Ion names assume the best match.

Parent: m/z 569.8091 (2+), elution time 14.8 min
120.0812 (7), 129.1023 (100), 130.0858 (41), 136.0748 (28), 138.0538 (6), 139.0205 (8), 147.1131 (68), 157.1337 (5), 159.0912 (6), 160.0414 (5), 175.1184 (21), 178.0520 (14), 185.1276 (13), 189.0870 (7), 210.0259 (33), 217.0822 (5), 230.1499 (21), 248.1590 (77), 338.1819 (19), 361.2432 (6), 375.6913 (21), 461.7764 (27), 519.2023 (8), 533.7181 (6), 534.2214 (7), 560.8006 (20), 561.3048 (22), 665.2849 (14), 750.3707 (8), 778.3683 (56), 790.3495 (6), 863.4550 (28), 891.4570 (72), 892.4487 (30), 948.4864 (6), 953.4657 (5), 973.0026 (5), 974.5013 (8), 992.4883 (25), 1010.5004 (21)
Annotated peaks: 147.11: y1+ +K; 248.16: y2+ +T; 361.24: y3+ +I; 461.78: y7++; 217.08: b2+ +SE; 665.28: b5+ +YRE; 778.37: b6+ +I; 891.46: b7+ +I; 992.49: b8+ +T; 129.10: y1-H2O+; 130.09: y1-NH3+; 230.15: y2-H2O+; 974.50: b8-H2O+; 189.09: a2+; 750.37: a6+; 863.46: a7+; 560.80: parent-H2O++; 561.30: parent-NH3++; 136.07: imm(Y)
Plausible peptides:
* SEYREIITK (99%)
PTMs: none; Molecular formula: C50H83N13O17; Precursor mass error: +0.6 ppm; Matched intensity: 72%; Protein match: Spore coat protein E (cotE, P14016); Protein positions: 2-10

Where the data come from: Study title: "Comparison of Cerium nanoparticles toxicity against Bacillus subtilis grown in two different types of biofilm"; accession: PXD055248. Sample species: Bacillus subtilis. The study compares the proteome of Bacillus subtilis grown in two biofilm modes, pellicle biofilm and swarming, and the bacterial response to cerium oxide and SiO2 nanoparticles at high and low concentrations in each mode. Shotgun proteomics was used to find differences linked to growth mode, such as sporulation, and to nanoparticle exposure, such as iron homeostasis. The sample: strain: NCIB3610. The proteins underwent trypsin digestion. Instrument of acquisition: Q Exactive.